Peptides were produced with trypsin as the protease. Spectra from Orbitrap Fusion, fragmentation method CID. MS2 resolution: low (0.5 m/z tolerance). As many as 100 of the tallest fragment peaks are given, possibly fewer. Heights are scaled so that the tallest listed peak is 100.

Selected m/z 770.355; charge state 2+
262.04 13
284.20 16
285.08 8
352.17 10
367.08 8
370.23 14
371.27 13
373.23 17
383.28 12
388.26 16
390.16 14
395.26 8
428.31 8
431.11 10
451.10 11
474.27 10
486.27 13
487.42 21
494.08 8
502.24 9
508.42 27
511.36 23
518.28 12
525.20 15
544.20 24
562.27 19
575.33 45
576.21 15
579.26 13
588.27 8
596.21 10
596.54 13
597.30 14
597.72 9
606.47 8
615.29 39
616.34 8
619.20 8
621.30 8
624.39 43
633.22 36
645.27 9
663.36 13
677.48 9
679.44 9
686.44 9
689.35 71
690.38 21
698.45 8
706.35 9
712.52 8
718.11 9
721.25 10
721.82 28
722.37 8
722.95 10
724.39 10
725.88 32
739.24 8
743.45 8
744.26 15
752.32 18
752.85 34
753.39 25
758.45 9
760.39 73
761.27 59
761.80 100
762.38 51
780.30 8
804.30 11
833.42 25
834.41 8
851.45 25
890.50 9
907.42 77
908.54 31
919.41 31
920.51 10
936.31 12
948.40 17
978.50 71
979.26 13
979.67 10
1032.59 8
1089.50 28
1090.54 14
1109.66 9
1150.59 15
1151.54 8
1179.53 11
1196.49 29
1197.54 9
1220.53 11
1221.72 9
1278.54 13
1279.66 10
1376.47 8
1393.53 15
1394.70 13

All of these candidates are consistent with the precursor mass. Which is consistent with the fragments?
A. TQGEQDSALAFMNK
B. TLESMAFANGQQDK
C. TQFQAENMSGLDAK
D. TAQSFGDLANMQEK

B, that is, TLESMAFANGQQDK. Matched ions (b and y): 4 for A, 19 for B, 4 for C and 5 for D.

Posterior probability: 99%
Peak labels:
y2 +DK: 262.04
y3 +Q: 390.16
y4 +Q: 518.28
y5 +G: 575.33
y6 +N: 689.35
y7 +A: 760.39
y8 +F: 907.42
y9 +A: 978.50
y10 +M: 1109.66
y11 +S: 1196.49
y12++ +E: 663.36
b4: 431.11
b5 +M: 562.27
b6 +A: 633.22
b7 +F: 780.30
b8 +A: 851.45
b11 +NGQ: 1150.59
b12 +Q: 1278.54
y3-NH3: 373.23
y11-NH3: 1179.53
b5-H2O: 544.20
b6-H2O: 615.29
b8-H2O: 833.42
b9-NH3: 948.40
b13-NH3: 1376.47
parent-H2O++: 761.80
y5 isotope: 576.21
b6-H2O isotope: 616.34
y6 isotope: 690.38
y8 isotope: 908.54
b11 isotope: 1151.54
y11 isotope: 1197.54
b12 isotope: 1279.66